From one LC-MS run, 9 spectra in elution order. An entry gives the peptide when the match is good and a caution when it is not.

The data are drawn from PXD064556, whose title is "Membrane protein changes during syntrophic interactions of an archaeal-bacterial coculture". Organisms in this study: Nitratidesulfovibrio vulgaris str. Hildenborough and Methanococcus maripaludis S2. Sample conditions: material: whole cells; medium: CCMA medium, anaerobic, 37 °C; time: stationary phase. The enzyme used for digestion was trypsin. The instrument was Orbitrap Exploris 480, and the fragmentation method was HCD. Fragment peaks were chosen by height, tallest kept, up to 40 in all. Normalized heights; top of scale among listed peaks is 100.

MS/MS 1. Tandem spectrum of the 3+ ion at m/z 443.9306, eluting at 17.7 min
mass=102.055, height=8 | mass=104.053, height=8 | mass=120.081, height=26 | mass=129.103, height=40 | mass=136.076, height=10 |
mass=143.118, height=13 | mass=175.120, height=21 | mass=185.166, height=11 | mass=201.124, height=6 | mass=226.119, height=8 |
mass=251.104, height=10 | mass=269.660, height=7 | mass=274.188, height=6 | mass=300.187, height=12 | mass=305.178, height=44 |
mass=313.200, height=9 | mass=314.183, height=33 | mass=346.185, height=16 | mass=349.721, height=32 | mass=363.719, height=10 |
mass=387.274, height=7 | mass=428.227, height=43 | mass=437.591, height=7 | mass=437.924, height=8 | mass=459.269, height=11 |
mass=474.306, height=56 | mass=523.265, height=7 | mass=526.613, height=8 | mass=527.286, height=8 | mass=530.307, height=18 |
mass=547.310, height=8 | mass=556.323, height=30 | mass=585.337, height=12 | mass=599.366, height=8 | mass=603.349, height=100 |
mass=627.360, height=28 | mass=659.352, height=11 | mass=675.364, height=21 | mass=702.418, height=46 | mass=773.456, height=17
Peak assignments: y5 = 603.349; y4 = 474.306; y6 = 702.418; b6-H2O^2 = 305.178; b4 = 428.227; b6^2 = 314.183; b5 = 556.323; b6 = 627.360; y1 = 175.120; y7 = 773.456; y5-H2O = 585.337; b7^2 = 363.719; b3 = 313.200; p-NH3^3 = 437.924; a6 = 599.366; immonium E = 102.055; y3 = 387.274; b5-H2O^2 = 269.660; p-H2O^3 = 437.591; y2 = 274.188; int SL = 201.124
Call: RGVDKAVESLVR as its M+1 isotope, very high, 99%
Explained intensity: 64%

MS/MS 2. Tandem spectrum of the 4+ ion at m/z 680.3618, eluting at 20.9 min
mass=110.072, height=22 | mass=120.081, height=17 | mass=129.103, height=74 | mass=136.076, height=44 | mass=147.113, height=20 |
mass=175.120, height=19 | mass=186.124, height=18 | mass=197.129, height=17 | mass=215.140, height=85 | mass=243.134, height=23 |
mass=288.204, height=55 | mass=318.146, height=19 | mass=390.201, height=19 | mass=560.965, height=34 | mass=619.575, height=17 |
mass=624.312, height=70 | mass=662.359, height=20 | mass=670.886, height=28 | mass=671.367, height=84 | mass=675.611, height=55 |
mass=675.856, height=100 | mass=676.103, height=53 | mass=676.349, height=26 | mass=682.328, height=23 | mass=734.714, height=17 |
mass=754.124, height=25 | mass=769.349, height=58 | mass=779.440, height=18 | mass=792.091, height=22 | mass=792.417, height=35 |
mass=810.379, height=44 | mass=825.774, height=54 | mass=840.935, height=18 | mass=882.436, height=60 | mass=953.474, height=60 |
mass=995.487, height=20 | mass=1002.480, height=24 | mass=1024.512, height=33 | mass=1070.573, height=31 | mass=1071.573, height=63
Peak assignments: p-NH3^4 = 675.856; a2 = 215.140; y1-H2O = 129.103; y5 = 624.312; p-H2O^4 = 675.611; y22^3 = 825.774; p-NH3^4+i = 676.103; y7 = 810.379; y14^2 = 792.417; y15^3 = 560.965; y12-NH3^2 = 676.349; b2 = 243.134; immonium H = 110.072; y21^3 = 792.091; y1 = 147.113; y9 = 995.487; y3 = 390.201; int GK = 186.124; y15^2 = 840.935; immonium F = 120.081; y22^4 = 619.575; y19^3 = 734.714
Call: ELTTAIDRHPQSLLFGKGEPHNEK as its M+1 isotope, high, 90%
Explained intensity: 55%

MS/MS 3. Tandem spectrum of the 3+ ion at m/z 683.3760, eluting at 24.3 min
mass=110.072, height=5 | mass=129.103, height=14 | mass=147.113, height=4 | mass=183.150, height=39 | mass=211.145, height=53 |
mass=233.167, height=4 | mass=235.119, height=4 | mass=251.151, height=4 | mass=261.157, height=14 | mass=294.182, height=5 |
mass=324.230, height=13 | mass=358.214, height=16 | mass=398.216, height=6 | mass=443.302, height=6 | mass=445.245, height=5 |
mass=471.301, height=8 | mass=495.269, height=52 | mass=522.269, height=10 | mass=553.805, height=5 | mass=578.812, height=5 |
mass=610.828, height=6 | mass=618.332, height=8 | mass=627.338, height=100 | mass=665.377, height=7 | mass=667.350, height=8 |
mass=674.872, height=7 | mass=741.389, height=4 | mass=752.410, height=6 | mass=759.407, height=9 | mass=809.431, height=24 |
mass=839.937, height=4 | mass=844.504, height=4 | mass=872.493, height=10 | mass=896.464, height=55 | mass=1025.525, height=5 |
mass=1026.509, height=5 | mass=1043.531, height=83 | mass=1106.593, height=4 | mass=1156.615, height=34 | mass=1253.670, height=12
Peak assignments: b11^2 = 627.338; y1-H2O = 129.103; b11 = 1253.670; b11-H2O^2 = 618.332; y5 = 667.350; b10^2 = 553.805; y2 = 294.182; immonium H = 110.072; b10 = 1106.593; y1 = 147.113; y14^2 = 839.937
Call: KQLVVAHDTNFKPFEFK, high, 90%
Precursor error: +8.3 ppm; Explained intensity: 26%

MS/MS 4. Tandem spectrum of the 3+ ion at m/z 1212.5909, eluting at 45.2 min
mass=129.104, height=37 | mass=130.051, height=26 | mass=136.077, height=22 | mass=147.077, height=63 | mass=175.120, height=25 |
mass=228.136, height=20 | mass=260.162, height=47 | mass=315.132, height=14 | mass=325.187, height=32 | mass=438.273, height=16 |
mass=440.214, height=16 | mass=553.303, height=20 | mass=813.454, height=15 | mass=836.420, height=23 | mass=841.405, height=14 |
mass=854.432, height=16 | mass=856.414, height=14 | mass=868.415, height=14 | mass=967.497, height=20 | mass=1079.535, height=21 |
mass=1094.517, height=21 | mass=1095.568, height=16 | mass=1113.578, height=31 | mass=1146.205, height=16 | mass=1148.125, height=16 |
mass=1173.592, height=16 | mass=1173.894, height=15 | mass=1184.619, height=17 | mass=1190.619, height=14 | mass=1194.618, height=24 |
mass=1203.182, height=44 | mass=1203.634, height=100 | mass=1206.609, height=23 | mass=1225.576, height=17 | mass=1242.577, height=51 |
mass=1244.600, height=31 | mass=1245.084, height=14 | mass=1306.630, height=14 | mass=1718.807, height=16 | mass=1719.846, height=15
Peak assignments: y1 = 147.077; b10 = 1242.577; y2 = 260.162; int PVQ = 325.187; y10 = 1113.578; y1-NH3 = 130.051; b7 = 836.420; immonium Y = 136.077; b9 = 1079.535; b19^2 = 1094.517; int PINID = 553.303; b10-NH3 = 1225.576; int PINI = 438.273; int PVQD = 440.214; y10-H2O = 1095.568; y15 = 1718.807; b14^2 = 841.405; b15-NH3^2 = 868.415; int QDA = 315.132
Call: KLYSVNMENYPVQDAYANSWM(+15.99)PINIDATEIQ as its M+2 isotope, low, 50%; or KLYSVNMENYPVQDAYANSW(+15.99)MPINIDATEIQ as its M+2 isotope, very low, 35%
The doubt is over which residue is modified.

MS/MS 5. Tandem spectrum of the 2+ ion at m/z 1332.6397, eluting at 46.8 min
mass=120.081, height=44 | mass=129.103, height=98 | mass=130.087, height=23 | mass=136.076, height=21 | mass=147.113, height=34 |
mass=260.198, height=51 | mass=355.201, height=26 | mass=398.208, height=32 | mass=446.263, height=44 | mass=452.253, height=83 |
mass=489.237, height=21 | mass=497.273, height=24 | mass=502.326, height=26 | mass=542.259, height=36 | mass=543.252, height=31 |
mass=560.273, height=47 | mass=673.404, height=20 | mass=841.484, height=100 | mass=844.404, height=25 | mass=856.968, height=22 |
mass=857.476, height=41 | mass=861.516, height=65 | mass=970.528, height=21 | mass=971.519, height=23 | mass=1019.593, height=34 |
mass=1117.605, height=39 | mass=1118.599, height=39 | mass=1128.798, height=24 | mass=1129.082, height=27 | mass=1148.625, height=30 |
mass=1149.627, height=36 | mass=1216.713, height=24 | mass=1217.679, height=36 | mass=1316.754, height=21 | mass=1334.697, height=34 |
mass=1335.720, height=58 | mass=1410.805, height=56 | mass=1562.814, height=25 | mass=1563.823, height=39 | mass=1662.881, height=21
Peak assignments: y1-H2O = 129.103; y7 = 861.516; y2 = 260.198; immonium F = 120.081; y13+i = 1563.823; y10+i = 1149.627; y9 = 1019.593; y1 = 147.113; y11 = 1334.697; y10 = 1148.625; y4 = 502.326; y13 = 1562.814; y1-NH3 = 130.087; immonium Y = 136.076; int PYVE = 489.237
Call: M(+15.99)GDFENYQVDIWEGTPYVEILK as its M+2 isotope, high, 85%
Explained intensity: 39%

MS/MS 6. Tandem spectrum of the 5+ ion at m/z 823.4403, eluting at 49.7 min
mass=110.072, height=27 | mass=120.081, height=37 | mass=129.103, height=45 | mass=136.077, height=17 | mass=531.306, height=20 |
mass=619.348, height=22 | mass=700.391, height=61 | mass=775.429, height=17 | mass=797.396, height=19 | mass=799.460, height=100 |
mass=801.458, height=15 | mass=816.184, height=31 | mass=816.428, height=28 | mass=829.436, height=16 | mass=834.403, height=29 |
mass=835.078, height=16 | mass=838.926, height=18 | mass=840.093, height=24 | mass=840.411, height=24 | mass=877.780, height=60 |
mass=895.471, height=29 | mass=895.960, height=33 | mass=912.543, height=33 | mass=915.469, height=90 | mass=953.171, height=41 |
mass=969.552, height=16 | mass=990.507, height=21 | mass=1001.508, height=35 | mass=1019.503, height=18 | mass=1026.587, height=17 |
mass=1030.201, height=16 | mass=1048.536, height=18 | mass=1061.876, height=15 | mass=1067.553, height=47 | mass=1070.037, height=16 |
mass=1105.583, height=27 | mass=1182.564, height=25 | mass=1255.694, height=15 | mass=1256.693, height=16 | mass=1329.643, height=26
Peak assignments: b7 = 799.460; y23^3 = 915.469; b6 = 700.391; y22^3 = 877.780; y28^3 = 1067.553; y24^3 = 953.171; immonium F = 120.081; y16^2 = 1001.508; b8 = 912.543; y14^2 = 895.471; immonium H = 110.072; y10 = 1329.643; y9 = 1182.564; y21^3 = 840.093; b12-H2O^2 = 619.348; y4 = 531.306; y20^3 = 797.396; y27^3 = 1048.536; y8 = 1019.503; y13^2 = 838.926; y6 = 775.429; immonium Y = 136.077; b10 = 1026.587; b9 = 969.552; y17^2 = 1070.037; b12+i = 1256.693; b12 = 1255.694
Call: KIDETLVLGGTQILLQGGHHPDLPLHFYEDMIGWIR as its M+1 isotope, high, 95%
Explained intensity: 73%

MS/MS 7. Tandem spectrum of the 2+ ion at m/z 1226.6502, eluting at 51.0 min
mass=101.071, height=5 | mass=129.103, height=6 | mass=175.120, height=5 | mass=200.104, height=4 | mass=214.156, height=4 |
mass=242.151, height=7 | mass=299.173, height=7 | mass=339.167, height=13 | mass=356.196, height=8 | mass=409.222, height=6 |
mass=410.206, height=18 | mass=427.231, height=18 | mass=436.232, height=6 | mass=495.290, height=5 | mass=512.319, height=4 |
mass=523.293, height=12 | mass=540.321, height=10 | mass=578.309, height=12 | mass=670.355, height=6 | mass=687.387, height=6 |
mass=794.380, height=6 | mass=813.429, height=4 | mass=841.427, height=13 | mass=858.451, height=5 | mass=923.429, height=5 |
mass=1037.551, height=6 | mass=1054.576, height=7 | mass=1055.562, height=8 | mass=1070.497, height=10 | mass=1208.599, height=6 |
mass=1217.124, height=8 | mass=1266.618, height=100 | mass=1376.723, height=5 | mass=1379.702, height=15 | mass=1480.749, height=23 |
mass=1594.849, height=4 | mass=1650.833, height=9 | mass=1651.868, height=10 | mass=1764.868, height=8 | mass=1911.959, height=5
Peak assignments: y12 = 1266.618; y14 = 1480.749; b4-NH3 = 410.206; b4 = 427.231; y13 = 1379.702; b8-NH3 = 841.427; b3-NH3 = 339.167; b5-NH3 = 523.293; y6 = 578.309; y10 = 1070.497; b5 = 540.321; b3 = 356.196; p-H2O^2 = 1217.124; b10-NH3 = 1055.562; int INA = 299.173; b2 = 242.151; b10-H2O = 1054.576; y4 = 436.232; y8 = 794.380; b4-H2O = 409.222; b6 = 687.387; b6-NH3 = 670.355; y18 = 1911.959; y9 = 923.429; y1 = 175.120; a1 = 101.071; b8 = 858.451; a5 = 512.319; a2 = 214.156; int AAG = 200.104
Call: QINALFNGLTIPVFETDAAGGFR as its M+1 isotope, very high, 99%
Explained intensity: 85%

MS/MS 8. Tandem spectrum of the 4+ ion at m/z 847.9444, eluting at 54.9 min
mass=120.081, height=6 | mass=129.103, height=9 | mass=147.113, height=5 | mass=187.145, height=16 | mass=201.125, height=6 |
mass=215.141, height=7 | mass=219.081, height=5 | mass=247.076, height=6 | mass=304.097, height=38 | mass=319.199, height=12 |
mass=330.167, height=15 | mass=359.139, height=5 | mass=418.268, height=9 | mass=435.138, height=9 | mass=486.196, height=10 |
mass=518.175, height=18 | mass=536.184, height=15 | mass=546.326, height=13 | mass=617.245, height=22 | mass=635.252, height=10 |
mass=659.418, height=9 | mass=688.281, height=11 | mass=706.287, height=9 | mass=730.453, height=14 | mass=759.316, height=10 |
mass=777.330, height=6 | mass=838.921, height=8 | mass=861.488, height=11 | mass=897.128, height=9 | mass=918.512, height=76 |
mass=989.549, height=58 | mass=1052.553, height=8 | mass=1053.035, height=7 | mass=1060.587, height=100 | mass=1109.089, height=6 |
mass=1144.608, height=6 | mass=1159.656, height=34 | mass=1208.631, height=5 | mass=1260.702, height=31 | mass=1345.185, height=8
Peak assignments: a2 = 187.145; b3 = 330.167; y1-H2O = 129.103; y4 = 418.268; y19^2 = 1052.553; b2 = 215.141; y21^2 = 1144.608; y4-NH3^2 = 201.125; y20^2 = 1109.089; y22^2 = 1208.631; y1 = 147.113
Call: TLDISAVSNAQAIADEVEKILKVSEDDDTAVK as its M+1 isotope, low, 45%; or TLDISAVSN(+0.98)AQAIADEVEKILKVSEDDDTAVK, very low, 35%; or TLDISAVSNAQ(+0.98)AIADEVEKILKVSEDDDTAVK, very low, 5%

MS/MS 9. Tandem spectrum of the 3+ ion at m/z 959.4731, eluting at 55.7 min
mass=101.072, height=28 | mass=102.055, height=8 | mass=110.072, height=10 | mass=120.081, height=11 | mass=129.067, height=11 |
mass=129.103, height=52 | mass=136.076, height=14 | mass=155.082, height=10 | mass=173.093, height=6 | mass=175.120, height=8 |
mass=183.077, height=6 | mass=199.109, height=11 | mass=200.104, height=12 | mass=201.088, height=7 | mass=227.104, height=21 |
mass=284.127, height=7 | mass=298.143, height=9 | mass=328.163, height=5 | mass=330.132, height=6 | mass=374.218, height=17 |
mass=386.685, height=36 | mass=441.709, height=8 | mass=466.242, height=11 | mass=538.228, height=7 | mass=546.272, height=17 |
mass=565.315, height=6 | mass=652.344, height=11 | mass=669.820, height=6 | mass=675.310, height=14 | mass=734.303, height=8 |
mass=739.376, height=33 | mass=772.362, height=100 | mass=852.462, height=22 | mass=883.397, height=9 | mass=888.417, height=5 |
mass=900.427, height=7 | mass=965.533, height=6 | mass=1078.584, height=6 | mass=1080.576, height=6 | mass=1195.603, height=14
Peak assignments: y7 = 739.376; y8 = 852.462; y11 = 1195.603; immonium Y = 136.076; y4 = 466.242; immonium F = 120.081; y6 = 652.344; y1 = 175.120; b7 = 734.303; a1 = 102.055; int VDD = 330.132; y10 = 1080.576; y5 = 565.315
Call: EGDFDAVVKEFSLGSVDDLLSSVGYAR as its M+1 isotope, high, 90%
Explained intensity: 27%